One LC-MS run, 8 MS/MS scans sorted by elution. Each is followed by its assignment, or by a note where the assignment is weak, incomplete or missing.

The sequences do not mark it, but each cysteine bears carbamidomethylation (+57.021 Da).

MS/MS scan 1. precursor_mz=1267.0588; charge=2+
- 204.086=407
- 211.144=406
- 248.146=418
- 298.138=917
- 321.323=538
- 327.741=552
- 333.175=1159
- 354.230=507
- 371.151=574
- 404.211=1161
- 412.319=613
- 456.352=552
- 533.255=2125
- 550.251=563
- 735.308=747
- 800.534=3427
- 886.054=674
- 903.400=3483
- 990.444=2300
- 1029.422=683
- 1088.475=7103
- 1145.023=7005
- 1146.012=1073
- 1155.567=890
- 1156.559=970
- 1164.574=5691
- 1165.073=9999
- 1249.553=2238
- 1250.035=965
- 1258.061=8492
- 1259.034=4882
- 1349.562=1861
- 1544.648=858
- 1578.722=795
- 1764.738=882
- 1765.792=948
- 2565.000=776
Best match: EDLPAENGETKTEESPASDEAGEK (prob. 90%)
Formula: C102H161N27O48; Precursor neutral mass: 2532.103 Da
Peaks accounted for:
- 333.175: y3
- 404.211: y4
- 533.255: y5
- 735.308: y7
- 903.400: y9
- 1349.562: y13
- 1088.475: y21^2+
- 1145.023: y22^2+
- 211.144: int LP
- 298.138: int PAE
- 371.151: int PASD

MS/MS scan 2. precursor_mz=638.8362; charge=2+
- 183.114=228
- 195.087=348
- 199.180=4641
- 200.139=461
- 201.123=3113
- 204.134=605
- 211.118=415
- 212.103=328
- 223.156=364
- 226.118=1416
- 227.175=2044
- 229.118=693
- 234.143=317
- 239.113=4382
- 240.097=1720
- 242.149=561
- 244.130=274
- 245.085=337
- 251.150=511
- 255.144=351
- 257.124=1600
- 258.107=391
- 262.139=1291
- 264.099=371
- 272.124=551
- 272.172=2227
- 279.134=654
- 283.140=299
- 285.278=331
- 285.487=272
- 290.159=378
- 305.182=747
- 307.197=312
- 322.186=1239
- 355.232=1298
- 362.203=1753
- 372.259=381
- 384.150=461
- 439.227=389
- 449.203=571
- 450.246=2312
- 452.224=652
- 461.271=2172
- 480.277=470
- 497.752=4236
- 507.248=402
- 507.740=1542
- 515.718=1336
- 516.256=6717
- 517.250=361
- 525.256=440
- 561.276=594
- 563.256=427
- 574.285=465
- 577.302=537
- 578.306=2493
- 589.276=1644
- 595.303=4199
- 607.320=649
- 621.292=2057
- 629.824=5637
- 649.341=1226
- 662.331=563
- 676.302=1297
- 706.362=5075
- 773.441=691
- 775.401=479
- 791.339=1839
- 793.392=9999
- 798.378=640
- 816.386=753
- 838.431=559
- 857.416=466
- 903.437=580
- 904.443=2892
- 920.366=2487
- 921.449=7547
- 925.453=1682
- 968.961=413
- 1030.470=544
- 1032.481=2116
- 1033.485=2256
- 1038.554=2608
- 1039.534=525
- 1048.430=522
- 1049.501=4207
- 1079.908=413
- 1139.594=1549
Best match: LLQQSGAQQFR selected as M+1 (prob. 90%)
Formula: C55H90N18O17; Precursor neutral mass: 1275.658 Da (M+1 peak)
Peaks accounted for:
- 322.186: y2
- 450.246: y3
- 578.306: y4
- 649.341: y5
- 706.362: y6
- 793.392: y7
- 921.449: y8
- 1049.501: y9
- 525.256: y9^2+
- 227.175: b2
- 355.232: b3
- 561.276: y4-NH3
- 903.437: y8-H2O
- 452.224: y8-H2O^2+
- 1032.481: y9-NH3
- 516.256: y9-H2O^2+
- 199.180: a2
- 629.824: p-NH3^2+
- 242.149: int LQ
- 257.124: int QQ
- 904.443: y8-H2O isotope
- 1033.485: y9-NH3 isotope

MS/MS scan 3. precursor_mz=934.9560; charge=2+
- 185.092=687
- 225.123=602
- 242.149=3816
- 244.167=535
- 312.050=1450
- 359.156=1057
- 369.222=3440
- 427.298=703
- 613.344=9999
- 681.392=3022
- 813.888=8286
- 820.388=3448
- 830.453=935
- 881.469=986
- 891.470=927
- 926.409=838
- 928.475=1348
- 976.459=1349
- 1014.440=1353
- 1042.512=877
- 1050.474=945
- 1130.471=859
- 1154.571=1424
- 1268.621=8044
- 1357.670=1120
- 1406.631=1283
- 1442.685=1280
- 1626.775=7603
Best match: LQPSSSPENSLDPFPPR selected as M+1 (prob. 90%)
Formula: C82H126N22O28; Precursor neutral mass: 1867.897 Da (M+1 peak)
Peaks accounted for:
- 369.222: y3
- 613.344: y5
- 928.475: y8
- 1268.621: y11
- 1442.685: y13
- 1626.775: y15
- 813.888: y15^2+
- 242.149: b2
- 225.123: b2-NH3
- 185.092: int PS
- 359.156: int PSSS

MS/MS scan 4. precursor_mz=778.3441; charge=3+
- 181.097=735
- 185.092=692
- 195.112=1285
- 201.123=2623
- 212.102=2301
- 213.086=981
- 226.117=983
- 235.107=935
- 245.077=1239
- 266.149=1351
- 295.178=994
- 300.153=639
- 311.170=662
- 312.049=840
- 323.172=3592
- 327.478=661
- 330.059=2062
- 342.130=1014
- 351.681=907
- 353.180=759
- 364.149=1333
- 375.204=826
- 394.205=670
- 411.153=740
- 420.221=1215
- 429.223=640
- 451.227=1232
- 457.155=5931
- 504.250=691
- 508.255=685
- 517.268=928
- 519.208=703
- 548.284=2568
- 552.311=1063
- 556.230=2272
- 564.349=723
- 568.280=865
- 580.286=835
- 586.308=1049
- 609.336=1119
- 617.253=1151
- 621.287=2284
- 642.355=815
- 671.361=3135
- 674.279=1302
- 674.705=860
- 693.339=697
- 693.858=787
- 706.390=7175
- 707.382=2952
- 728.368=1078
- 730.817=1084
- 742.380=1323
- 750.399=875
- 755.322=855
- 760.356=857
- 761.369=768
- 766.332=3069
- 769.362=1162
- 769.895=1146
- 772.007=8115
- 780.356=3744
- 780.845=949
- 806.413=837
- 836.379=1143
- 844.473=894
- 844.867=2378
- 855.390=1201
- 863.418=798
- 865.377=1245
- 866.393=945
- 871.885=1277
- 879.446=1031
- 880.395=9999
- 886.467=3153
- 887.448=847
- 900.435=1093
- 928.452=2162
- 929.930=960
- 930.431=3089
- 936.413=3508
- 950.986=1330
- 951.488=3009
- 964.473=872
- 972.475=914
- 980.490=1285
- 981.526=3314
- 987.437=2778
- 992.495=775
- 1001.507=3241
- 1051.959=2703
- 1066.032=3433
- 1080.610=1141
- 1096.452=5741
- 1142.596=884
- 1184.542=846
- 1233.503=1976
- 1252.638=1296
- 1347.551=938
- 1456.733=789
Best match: QTEDVAEVLNHCASSNWSER selected as M+1 (prob. 55%) / Q[Deamidated]TEDVAEVLNHCASSNWSER (prob. 30%)
Precursor neutral mass: 2332.010 Da (M+1 peak)
Peaks accounted for (best match):
- 865.377: y7
- 936.413: y8
- 1096.452: y9
- 1233.503: y10
- 617.253: y10^2+
- 1347.551: y11
- 674.279: y11^2+
- 730.817: y12^2+
- 780.356: y13^2+
- 844.867: y14^2+
- 880.395: y15^2+
- 929.930: y16^2+
- 987.437: y17^2+
- 1051.959: y18^2+
- 836.379: y14-NH3^2+
- 871.885: y15-NH3^2+
- 212.102: b2-H2O
- 213.086: b2-NH3
- 342.130: b3-NH3
- 457.155: b4-NH3
- 556.230: b5-NH3
- 755.322: b7-H2O
- 855.390: b8-NH3
- 772.007: p-H2O^3+
- 300.153: int VAE
- 930.431: y16^2+ isotope

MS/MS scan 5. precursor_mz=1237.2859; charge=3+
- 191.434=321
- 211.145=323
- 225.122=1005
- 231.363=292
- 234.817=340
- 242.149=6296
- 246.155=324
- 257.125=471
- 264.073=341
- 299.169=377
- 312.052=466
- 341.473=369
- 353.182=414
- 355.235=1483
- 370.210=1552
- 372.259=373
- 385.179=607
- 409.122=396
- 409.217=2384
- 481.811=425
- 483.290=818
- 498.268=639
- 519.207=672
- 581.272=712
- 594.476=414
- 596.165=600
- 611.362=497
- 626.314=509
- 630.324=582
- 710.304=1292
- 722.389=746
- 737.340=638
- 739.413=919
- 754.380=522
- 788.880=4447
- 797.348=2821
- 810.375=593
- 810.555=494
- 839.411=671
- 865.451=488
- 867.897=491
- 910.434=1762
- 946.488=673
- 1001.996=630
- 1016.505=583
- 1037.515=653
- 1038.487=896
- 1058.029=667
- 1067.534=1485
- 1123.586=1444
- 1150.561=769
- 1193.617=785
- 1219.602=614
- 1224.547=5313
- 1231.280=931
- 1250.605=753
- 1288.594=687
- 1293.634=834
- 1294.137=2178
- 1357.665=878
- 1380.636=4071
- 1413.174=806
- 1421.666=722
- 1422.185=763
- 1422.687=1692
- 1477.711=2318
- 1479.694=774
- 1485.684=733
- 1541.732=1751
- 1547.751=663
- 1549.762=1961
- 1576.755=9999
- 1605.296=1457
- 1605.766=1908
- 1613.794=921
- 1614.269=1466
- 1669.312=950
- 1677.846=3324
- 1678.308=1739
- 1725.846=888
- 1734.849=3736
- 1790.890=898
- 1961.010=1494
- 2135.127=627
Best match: IQLQQQQQQSCQ[Deamidated]HLGLLTPVGVGEQLSEGDYAR (prob. 85%) / IQLQQQQQ[Deamidated]QSCQHLGLLTPVGVGEQLSEGDYAR (prob. 5%) / IQLQQQQQQSCQHLGLLTPVGVGEQLSEGDYAR selected as M+1 (prob. 5%)
Formula: C157H253N47O55S; Precursor neutral mass: 3708.836 Da
Peaks accounted for (best match):
- 246.155: y2
- 409.217: y3
- 581.272: y5
- 710.304: y6
- 797.348: y7
- 910.434: y8
- 1038.487: y9
- 1224.547: y11
- 1380.636: y13
- 1479.694: y14
- 1576.755: y15
- 788.880: y15^2+
- 839.411: y16^2+
- 1790.890: y17
- 1961.010: y19
- 1250.605: y23^2+
- 1294.137: y24^2+
- 1422.185: y26^2+
- 1614.269: y29^2+
- 1678.308: y30^2+
- 1734.849: y31^2+
- 242.149: b2
- 355.235: b3
- 483.290: b4
- 611.362: b5
- 739.413: b6
- 1123.586: b9
- 1067.534: b18^2+
- 1413.174: y26-H2O^2+
- 1477.711: y27-NH3^2+
- 1541.732: y28-NH3^2+
- 1605.296: y29-H2O^2+
- 1605.766: y29-NH3^2+
- 1669.312: y30-H2O^2+
- 1725.846: y31-H2O^2+
- 225.122: b2-NH3
- 722.389: b6-NH3
- 810.375: b13-NH3^2+
- 1231.280: p-H2O^3+
- 257.125: int QQ
- 370.210: int QLQ
- 498.268: int QLQQ
- 1422.687: y26^2+ isotope

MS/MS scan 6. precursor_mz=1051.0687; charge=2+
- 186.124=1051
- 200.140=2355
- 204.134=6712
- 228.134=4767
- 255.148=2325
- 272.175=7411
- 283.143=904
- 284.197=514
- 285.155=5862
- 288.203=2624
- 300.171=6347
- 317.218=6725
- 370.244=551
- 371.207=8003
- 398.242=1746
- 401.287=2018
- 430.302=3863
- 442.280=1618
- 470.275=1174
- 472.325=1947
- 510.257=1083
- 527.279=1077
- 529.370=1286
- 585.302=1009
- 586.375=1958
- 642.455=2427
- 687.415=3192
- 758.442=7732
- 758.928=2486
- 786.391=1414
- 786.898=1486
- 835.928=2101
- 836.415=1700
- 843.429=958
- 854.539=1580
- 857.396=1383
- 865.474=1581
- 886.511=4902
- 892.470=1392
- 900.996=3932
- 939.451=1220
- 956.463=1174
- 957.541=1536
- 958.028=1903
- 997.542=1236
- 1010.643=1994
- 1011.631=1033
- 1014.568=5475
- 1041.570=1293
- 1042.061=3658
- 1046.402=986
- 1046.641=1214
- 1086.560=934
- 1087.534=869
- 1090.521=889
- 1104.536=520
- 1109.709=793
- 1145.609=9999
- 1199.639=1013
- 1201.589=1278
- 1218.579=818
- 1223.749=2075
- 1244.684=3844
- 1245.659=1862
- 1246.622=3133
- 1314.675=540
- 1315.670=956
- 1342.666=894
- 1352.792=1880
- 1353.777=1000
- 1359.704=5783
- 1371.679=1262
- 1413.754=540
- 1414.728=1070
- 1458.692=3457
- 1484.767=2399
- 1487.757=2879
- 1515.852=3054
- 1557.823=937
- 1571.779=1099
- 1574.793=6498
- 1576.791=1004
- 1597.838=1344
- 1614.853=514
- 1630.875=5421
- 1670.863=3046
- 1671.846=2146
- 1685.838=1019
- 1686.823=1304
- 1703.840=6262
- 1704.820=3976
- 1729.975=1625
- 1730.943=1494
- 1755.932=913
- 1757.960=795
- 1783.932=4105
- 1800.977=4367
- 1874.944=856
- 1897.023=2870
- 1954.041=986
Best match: WLAVDYENVRPDIVLLGK selected as M+1 (prob. 90%)
Formula: C98H154N24O27; Precursor neutral mass: 2100.123 Da (M+1 peak)
Peaks accounted for:
- 204.134: y2
- 317.218: y3
- 430.302: y4
- 529.370: y5
- 642.455: y6
- 854.539: y8
- 1010.643: y9
- 1109.709: y10
- 1223.749: y11
- 1352.792: y12
- 1515.852: y13
- 1630.875: y14
- 865.474: y15^2+
- 1800.977: y16
- 900.996: y16^2+
- 957.541: y17^2+
- 300.171: b2
- 371.207: b3
- 470.275: b4
- 585.302: b5
- 1090.521: b9
- 1246.622: b10
- 1458.692: b12
- 1571.779: b13
- 786.391: b13^2+
- 1670.863: b14
- 835.928: b14^2+
- 1783.932: b15
- 892.470: b15^2+
- 1897.023: b16
- 1954.041: b17
- 186.124: y2-H2O
- 272.175: a2
- 442.280: a4
- 1755.932: a15
- 1041.570: p-H2O^2+
- 1042.061: p-NH3^2+
- 284.197: int LAV
- 786.898: b13^2+ isotope

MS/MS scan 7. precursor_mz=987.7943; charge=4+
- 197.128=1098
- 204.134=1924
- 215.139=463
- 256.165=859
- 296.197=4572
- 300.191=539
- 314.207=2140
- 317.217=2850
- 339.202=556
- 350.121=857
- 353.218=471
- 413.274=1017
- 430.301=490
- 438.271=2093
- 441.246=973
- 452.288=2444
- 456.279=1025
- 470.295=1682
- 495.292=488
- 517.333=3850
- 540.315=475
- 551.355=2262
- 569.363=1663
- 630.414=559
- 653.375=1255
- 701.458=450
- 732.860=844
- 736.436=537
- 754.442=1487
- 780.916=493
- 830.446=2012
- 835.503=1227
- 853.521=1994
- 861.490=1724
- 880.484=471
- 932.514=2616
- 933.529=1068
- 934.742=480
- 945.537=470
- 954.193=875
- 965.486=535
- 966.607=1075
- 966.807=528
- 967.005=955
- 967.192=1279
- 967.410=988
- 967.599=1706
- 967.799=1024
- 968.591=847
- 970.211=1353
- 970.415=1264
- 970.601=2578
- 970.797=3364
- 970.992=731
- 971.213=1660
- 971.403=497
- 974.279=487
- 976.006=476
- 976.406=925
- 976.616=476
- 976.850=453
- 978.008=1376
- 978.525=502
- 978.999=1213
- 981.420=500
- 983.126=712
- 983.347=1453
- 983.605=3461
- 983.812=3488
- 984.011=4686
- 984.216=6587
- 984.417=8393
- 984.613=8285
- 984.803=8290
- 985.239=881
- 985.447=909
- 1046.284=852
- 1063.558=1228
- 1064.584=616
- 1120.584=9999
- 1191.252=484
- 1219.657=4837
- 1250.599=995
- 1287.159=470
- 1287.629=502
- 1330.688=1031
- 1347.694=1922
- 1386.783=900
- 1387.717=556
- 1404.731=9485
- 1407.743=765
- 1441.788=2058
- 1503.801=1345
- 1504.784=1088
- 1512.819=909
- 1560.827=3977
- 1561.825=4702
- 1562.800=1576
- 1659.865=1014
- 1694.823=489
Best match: EK[Acetyl]LIAPVAEEEATVPNNKITVVGVGQVGMACAISILGK (prob. 60%) / EKLIAPVAEEEATVPNNK[Acetyl]ITVVGVGQVGMACAISILGK (prob. 25%) / other (prob. 15%)
Precursor neutral mass: 3947.148 Da
Peaks accounted for (best match):
- 204.134: y2
- 317.217: y3
- 430.301: y4
- 517.333: y5
- 630.414: y6
- 701.458: y7
- 861.490: y8
- 932.514: y9
- 1063.558: y10
- 1120.584: y11
- 1219.657: y12
- 1347.694: y13
- 1404.731: y14
- 1503.801: y15
- 1560.827: y16
- 780.916: y16^2+
- 1659.865: y17
- 830.446: y17^2+
- 300.191: y3-NH3
- 413.274: y4-NH3
- 1330.688: y13-NH3
- 1387.717: y14-NH3
- 978.525: y20-NH3^2+
- 339.202: b6-NH3^2+
- 1504.784: b14-H2O
- 256.165: int VVG
- 296.197: int ITV-H2O
- 314.207: int ITV
- 1561.825: y16 isotope

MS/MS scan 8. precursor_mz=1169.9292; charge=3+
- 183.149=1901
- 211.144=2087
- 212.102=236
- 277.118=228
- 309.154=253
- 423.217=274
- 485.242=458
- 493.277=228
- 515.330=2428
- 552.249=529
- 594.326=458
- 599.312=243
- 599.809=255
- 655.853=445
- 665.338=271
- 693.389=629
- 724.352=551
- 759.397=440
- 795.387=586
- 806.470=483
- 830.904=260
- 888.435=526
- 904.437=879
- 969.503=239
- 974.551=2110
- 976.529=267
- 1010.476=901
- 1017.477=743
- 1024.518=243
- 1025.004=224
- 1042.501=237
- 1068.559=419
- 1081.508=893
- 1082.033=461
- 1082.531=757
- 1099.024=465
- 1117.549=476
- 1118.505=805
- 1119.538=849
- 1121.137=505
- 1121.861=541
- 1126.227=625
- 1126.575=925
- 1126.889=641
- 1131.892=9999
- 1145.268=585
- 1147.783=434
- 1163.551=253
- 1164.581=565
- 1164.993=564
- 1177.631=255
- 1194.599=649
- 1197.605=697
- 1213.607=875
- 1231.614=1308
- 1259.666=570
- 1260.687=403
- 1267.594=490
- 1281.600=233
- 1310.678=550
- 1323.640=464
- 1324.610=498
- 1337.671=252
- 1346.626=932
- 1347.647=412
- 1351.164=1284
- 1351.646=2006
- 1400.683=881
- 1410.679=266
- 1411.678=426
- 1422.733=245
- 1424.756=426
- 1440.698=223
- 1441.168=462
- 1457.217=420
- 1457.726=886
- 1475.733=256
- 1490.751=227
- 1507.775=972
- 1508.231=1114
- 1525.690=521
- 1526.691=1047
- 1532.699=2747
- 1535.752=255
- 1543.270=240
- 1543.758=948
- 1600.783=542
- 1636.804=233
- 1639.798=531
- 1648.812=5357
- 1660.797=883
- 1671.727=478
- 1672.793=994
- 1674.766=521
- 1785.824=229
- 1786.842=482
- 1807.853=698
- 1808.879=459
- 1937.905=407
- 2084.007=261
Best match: IPPNATLVFEVELFEFKGEDLTEEEDGGIIR selected as M+1 (prob. 90%)
Formula: C159H244N36O53; Precursor neutral mass: 3506.766 Da (M+1 peak)
Peaks accounted for:
- 515.330: y5
- 759.397: y7
- 888.435: y8
- 1017.477: y9
- 1231.614: y11
- 1346.626: y12
- 1532.699: y14
- 1660.797: y15
- 830.904: y15^2+
- 1807.853: y16
- 904.437: y16^2+
- 2084.007: y18
- 1042.501: y18^2+
- 1099.024: y19^2+
- 1163.551: y20^2+
- 1351.164: y23^2+
- 1400.683: y24^2+
- 1457.217: y25^2+
- 1507.775: y26^2+
- 1543.270: y27^2+
- 1648.812: y29^2+
- 1131.892: y30^3+
- 211.144: b2
- 493.277: b5
- 594.326: b6
- 806.470: b8
- 1310.678: b12
- 1213.607: y11-H2O
- 1639.798: y29-H2O^2+
- 183.149: a2
- 309.154: int PPN
- 1457.726: y25^2+ isotope

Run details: The sample material stems from Homo sapiens. Sample conditions: material: cell lysate tryptic digest; method: 1D RP UHPLC-MS/MS, 480 min gradient. Digestion enzyme: trypsin. Dissociation method: HCD.